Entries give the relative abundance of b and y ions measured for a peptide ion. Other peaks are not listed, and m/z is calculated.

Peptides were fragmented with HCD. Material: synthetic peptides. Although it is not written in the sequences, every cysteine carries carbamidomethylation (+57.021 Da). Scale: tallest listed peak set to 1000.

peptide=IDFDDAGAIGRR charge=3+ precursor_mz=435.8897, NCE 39
175.119 / 490 <y1>
194.624 / 10 <y3^2+>
229.118 / 150 <b2>
251.166 / 50 <y4^2+>
286.685 / 50 <y5^2+>
315.196 / 130 <y6^2+>
331.220 / 10 <y2>
350.714 / 1000 <y7^2+>
388.242 / 60 <y3>
408.228 / 350 <y8^2+>
465.741 / 100 <y9^2+>
501.326 / 20 <y4>
539.275 / 200 <y10^2+>
572.363 / 10 <y5>
596.789 / 110 <y11^2+>
629.384 / 40 <y6>
700.421 / 20 <y7>
815.448 / 20 <y8>
930.475 / 10 <y9>

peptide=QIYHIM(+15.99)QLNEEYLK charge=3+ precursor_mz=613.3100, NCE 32
147.113 / 330 <y1>
242.150 / 50 <b2>
260.197 / 270 <y2>
401.699 / 150 <b6^2+>
423.260 / 270 <y3>
542.272 / 20 <b4>
552.303 / 220 <y4>
592.287 / 20 <y9^2+>
655.356 / 30 <b5>
681.345 / 280 <y5>
717.358 / 130 <y11^2+>
795.388 / 1000 <y6>
798.890 / 170 <y12^2+>
802.392 / 210 <b6>
908.472 / 310 <y7>
930.450 / 40 <b7>
1036.531 / 150 <y8>
1183.566 / 90 <y9>
1296.650 / 50 <y10>

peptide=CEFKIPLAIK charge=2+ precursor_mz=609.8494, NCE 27
147.113 / 800 <y1>
260.197 / 460 <y2>
290.081 / 910 <b2>
331.234 / 210 <y3>
437.149 / 430 <b3>
444.318 / 30 <y4>
444.736 / 30 <b7^2+>
465.313 / 230 <y8^2+>
480.255 / 430 <b8^2+>
529.834 / 110 <y9^2+>
536.797 / 80 <b9^2+>
541.371 / 1000 <y5>
565.244 / 200 <b4>
654.455 / 610 <y6>
678.328 / 600 <b5>
782.550 / 520 <y7>
888.465 / 170 <b7>
929.618 / 890 <y8>
959.502 / 880 <b8>
1072.586 / 560 <b9>

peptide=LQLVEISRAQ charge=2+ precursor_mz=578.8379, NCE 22
147.076 / 90 <y1>
218.114 / 110 <y2>
242.150 / 1000 <b2>
355.234 / 530 <b3>
374.215 / 100 <y3>
454.302 / 250 <b4>
458.267 / 70 <y8^2+>
461.247 / 270 <y4>
470.285 / 20 <b8^2+>
505.803 / 20 <b9^2+>
522.296 / 90 <y9^2+>
574.331 / 240 <y5>
583.345 / 110 <b5>
696.429 / 70 <b6>
703.373 / 650 <y6>
783.461 / 30 <b7>
802.442 / 490 <y7>
915.526 / 810 <y8>
939.562 / 80 <b8>
1010.599 / 70 <b9>

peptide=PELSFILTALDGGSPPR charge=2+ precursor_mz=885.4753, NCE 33
175.119 / 40 <y1>
227.103 / 1000 <b2>
272.172 / 20 <y2>
340.187 / 620 <b3>
369.224 / 250 <y3>
427.219 / 240 <b4>
456.257 / 40 <y4>
513.278 / 50 <y5>
570.299 / 720 <y6>
574.287 / 300 <b5>
685.326 / 230 <y7>
687.371 / 210 <b6>
798.410 / 300 <y8>
800.455 / 50 <b7>
869.448 / 440 <y9>
901.503 / 20 <b8>
970.495 / 900 <y10>
972.540 / 20 <b9>
1083.579 / 1000 <y11>
1196.663 / 490 <y12>
1343.732 / 260 <y13>
1430.764 / 300 <y14>
1543.848 / 130 <y15>
1672.891 / 20 <y16>

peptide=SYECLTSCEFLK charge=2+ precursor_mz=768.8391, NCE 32
147.113 / 294 <y1>
251.103 / 667 <b2>
260.197 / 137 <y2>
380.145 / 216 <b3>
407.265 / 274 <y3>
536.308 / 118 <y4>
540.176 / 98 <b4>
696.339 / 235 <y5>
783.371 / 569 <y6>
884.418 / 1000 <y7>
997.502 / 529 <y8>
1157.533 / 608 <y9>
1286.576 / 294 <y10>

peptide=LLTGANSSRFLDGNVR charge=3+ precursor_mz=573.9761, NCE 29
175.119 / 20 <y1>
227.175 / 130 <b2>
328.223 / 20 <b3>
445.252 / 100 <y4>
532.286 / 10 <y9^2+>
560.279 / 20 <y5>
575.802 / 30 <y10^2+>
632.823 / 70 <y11^2+>
668.342 / 60 <y12^2+>
696.853 / 240 <y13^2+>
747.376 / 1000 <y14^2+>
803.918 / 100 <y15^2+>

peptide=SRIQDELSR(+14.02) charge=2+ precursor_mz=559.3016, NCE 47
189.135 / 1000 <y1>
244.140 / 160 <b2>
276.167 / 60 <y2>
357.224 / 50 <b3>
389.251 / 120 <y3>
485.283 / 30 <b4>
518.293 / 200 <y4>
600.310 / 360 <b5>
633.320 / 110 <y5>
729.353 / 210 <b6>
761.379 / 110 <y6>
874.463 / 70 <y7>

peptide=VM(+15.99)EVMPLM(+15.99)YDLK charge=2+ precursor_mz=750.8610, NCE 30
147.113 / 60 <y1>
247.111 / 560 <b2>
260.197 / 100 <y2>
375.224 / 40 <y3>
376.154 / 850 <b3>
448.233 / 40 <y7^2+>
475.222 / 380 <b4>
513.754 / 20 <y8^2+>
538.287 / 90 <y4>
606.263 / 60 <b5>
685.323 / 90 <y5>
701.327 / 40 <y11^2+>
703.315 / 20 <b6>
798.407 / 30 <y6>
816.399 / 30 <b7>
895.459 / 1000 <y7>
1026.500 / 650 <y8>
1125.568 / 240 <y9>
1254.611 / 410 <y10>

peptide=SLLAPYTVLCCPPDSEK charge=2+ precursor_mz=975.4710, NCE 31
147.113 / 50 <y1>
201.123 / 770 <b2>
276.155 / 10 <y2>
314.207 / 820 <b3>
363.187 / 120 <y3>
385.245 / 140 <b4>
478.214 / 30 <y4>
575.267 / 80 <y5>
645.361 / 30 <b6>
672.320 / 1000 <y6>
783.352 / 150 <y13^2+>
818.871 / 30 <y14^2+>
832.351 / 280 <y7>
992.381 / 340 <y8>
1105.465 / 430 <y9>
1204.534 / 160 <y10>
1305.581 / 190 <y11>
1468.645 / 50 <y12>
1565.697 / 300 <y13>
1636.734 / 20 <y14>

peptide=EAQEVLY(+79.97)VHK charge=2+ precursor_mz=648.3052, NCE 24
147.113 / 80 <y1>
201.087 / 40 <b2>
284.172 / 80 <y2>
329.146 / 160 <b3>
383.240 / 100 <y3>
458.188 / 230 <b4>
484.236 / 40 <y7^2+>
548.265 / 350 <y8^2+>
557.257 / 190 <b5>
583.784 / 150 <y9^2+>
626.270 / 480 <y4>
670.341 / 60 <b6>
739.354 / 1000 <y5>
838.422 / 560 <y6>
913.370 / 40 <b7>
967.465 / 400 <y7>
1012.439 / 20 <b8>
1095.523 / 30 <y8>
1149.498 / 50 <b9>

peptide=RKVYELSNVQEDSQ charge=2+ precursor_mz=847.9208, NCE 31
147.076 / 930 <y1>
234.108 / 910 <y2>
285.203 / 100 <b2>
349.135 / 160 <y3>
384.272 / 230 <b3>
478.178 / 160 <y4>
495.772 / 180 <b8^2+>
545.306 / 240 <b9^2+>
547.335 / 140 <b4>
606.237 / 310 <y5>
609.336 / 260 <b10^2+>
673.857 / 310 <b11^2+>
676.378 / 470 <b5>
731.370 / 440 <b12^2+>
774.886 / 220 <b13^2+>
789.462 / 520 <b6>
876.494 / 220 <b7>
990.537 / 530 <b8>
1089.605 / 1000 <b9>
1217.664 / 710 <b10>
1346.706 / 280 <b11>
1461.733 / 310 <b12>
1548.765 / 130 <b13>